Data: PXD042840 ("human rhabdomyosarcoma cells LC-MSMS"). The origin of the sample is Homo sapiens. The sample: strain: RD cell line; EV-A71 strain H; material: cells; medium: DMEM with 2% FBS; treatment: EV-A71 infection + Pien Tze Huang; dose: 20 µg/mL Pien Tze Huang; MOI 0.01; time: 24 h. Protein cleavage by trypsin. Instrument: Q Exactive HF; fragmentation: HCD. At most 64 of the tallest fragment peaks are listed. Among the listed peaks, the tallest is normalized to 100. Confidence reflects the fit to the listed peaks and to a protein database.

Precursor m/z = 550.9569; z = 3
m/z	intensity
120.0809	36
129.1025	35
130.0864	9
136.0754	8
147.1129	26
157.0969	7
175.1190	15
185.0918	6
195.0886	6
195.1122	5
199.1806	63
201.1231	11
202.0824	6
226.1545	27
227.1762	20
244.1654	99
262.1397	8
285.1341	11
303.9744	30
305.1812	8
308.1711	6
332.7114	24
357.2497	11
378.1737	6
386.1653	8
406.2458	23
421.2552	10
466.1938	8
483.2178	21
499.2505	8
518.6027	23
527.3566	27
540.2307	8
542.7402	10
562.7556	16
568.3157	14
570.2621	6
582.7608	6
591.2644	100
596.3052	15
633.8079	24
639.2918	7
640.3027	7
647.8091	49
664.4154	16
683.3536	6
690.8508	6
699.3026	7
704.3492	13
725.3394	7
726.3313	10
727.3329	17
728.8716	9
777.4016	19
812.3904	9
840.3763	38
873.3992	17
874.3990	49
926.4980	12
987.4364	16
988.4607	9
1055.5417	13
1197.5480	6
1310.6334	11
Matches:
1) PPSSNIEDFHGLLPK 99%
Molecular formula: C75H115N19O23
Theoretical neutral mass: 1649.8413 Da
Matched intensity: 74%
Neutral mass: 1649.849 Da
Cleavage: one end was not made by the enzyme
Stretches of unproven order: S3-N5
Matched peaks: 147.1129 -> y1; 244.1654 -> y2; 357.2497 -> y3; 527.3566 -> y5; 664.4154 -> y6; 332.7114 -> y6++; 406.2458 -> y7++; 926.4980 -> y8; 1055.5417 -> y9; 728.8716 -> y13++; 777.4016 -> y14++; 518.6027 -> y14+++; 195.1122 -> b2; 483.2178 -> b5; 596.3052 -> b6; 725.3394 -> b7; 840.3763 -> b8; 987.4364 -> b9; 562.7556 -> b10++; 591.2644 -> b11++; 647.8091 -> b12++; 704.3492 -> b13++; 129.1025 -> y1-H2O; 130.0864 -> y1-NH3; 226.1545 -> y2-H2O; 466.1938 -> b5-NH3; 582.7608 -> b11-NH3++; 639.2918 -> b12-NH3++; 157.0969 -> int. PS-CO; 185.0918 -> int. PS; 195.0886 -> int. HG; 199.1806 -> int. LL-CO; 202.0824 -> int. SN; 227.1762 -> int. LL; 285.1341 -> int. FH; 308.1711 -> int. HGL; 386.1653 -> int. PSSN; 421.2552 -> int. HGLL; 499.2505 -> int. PSSNI; 120.0809 -> F immonium